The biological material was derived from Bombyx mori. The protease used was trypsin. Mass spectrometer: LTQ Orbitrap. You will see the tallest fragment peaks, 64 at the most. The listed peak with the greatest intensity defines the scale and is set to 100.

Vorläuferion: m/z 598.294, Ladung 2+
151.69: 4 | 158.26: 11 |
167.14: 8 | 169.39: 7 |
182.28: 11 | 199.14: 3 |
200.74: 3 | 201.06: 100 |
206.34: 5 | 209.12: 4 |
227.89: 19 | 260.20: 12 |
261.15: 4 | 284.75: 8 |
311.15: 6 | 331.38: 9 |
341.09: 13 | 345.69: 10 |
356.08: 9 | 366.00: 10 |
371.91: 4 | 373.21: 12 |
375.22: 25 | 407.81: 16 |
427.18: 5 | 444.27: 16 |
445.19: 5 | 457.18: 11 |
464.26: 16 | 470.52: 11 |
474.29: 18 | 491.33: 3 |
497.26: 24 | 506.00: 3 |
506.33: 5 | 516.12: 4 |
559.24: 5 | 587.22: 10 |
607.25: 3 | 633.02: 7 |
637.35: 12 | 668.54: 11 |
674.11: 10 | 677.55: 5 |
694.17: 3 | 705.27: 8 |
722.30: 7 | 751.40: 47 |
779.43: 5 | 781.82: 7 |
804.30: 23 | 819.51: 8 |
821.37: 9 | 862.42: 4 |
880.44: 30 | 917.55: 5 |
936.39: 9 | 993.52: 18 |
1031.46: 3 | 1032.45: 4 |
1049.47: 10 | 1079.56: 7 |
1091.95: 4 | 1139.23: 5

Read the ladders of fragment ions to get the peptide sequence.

Precursor (2+) at m/z 598.294: neutral mass 1194.573 Da.

y-ion series, C-terminus onward, starting at 19.018 (water plus a proton):
y2 260.20: +241.18 = a mass that would fit K + L/I
y3 375.22: +115.02 = D
y4 474.29: +99.07 = V
y5 637.35: +163.06 = Y
y6 751.40: +114.05 = N
y7 880.44: +129.04 = E
y8 993.52: +113.08 = L/I
Delta (MH+ - last y): 202.06 = a mass that would fit A + M, or C + V, or D + S

Beginning at a proton (1.007), read the b ions from the N-terminus:
b(n) 445.19: +444.18 = an unresolved gap
b(n) 559.24: +114.05 = N
b(n) 722.30: +163.06 = Y
b(n) 821.37: +99.07 = V
b(n) 936.39: +115.02 = D
b(n) 1049.47: +113.08 = L/I
Remainder from the last b ion to MH+ minus water: 128.10 = K

Reading, N- to C-terminus: <gap 202.06>LENYVDLK (unresolved stretches are given as masses). Leu and Ile weigh the same, so both are written L.

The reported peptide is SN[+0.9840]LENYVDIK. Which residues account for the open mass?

SN[+0.9840] weighs 202.059, for the gap of 202.06.
Its calculated mass is 1194.577 Da, and the precursor gives 1194.573.

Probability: 98%
Marked peaks: y2 = 260.20, y3 = 375.22, b4-H2O = 427.18, b4 = 445.19, y4 = 474.29, y8++ = 497.26, b5 = 559.24, y5 = 637.35, b6-NH3 = 705.27, b6 = 722.30, y6 = 751.40, b7 = 821.37, y7-H2O = 862.42, y7 = 880.44, b8 = 936.39, y8 = 993.52, b9-H2O = 1031.46, b9-NH3 = 1032.45, b9 = 1049.47